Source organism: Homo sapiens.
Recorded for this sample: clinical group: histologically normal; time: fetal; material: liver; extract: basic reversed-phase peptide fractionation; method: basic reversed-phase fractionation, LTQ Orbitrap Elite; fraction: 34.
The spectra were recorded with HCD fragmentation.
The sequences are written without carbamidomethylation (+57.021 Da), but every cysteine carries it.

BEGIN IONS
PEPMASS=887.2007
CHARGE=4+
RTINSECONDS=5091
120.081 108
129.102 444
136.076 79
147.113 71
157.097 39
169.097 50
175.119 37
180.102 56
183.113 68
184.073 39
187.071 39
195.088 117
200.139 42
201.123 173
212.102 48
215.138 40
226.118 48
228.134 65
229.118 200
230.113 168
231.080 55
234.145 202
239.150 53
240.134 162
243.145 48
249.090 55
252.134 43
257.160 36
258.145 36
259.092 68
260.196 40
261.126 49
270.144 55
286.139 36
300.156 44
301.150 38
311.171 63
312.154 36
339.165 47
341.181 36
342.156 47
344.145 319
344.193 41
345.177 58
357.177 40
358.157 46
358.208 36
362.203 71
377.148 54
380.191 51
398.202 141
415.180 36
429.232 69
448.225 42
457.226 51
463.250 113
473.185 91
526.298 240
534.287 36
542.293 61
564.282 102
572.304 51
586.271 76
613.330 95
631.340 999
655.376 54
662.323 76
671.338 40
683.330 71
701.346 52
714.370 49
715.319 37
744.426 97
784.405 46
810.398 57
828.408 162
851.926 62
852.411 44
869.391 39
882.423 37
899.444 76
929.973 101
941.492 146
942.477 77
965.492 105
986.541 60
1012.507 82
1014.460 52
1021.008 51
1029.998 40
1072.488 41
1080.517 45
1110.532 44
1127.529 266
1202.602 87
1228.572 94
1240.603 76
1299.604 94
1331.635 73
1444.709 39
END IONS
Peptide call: IDDLEKNIADLM(+15.99)TQAGVEELESENKIPATQKS [99%]
Elemental formula: C149H249N39O58S | Monoisotopic mass: 3544.7454 Da | Mass error: +8.0 ppm | Explained intensity: 51% | Cleavages seen: 17 of 31 | Residues whose order the peaks leave open: I1-D2, A9-D10, L11-Q14, G16-V17, E18-K25, K31-S32
Fragment ions:
234.145: y2+
362.203: y3+
463.250: y4+
534.287: y5+
631.340: y6+
744.426: y7+
851.926: y15++
929.973: y17++
965.492: y18++
229.118: b2+
344.145: b3+
457.226: b4+
586.271: b5+
714.370: b6+
828.408: b7+
941.492: b8+
564.282: b10++
344.193: y3-H2O+
345.177: y3-NH3+
613.330: y6-H2O+
1021.008: y19-NH3++
810.398: b7-H2O+
1110.532: b10-NH3+
201.123: a2+
429.232: a4+
228.134: internal AGV
252.134: internal PAT-H2O
270.144: internal PAT
286.139: internal GVE
300.156: internal IAD
301.150: internal TQA
357.177: internal AGVE
358.208: internal TQK
377.148: internal M(+15.99)TQ
398.202: internal PATQ
415.180: internal GVEE
473.185: internal DDLE
526.298: internal PATQK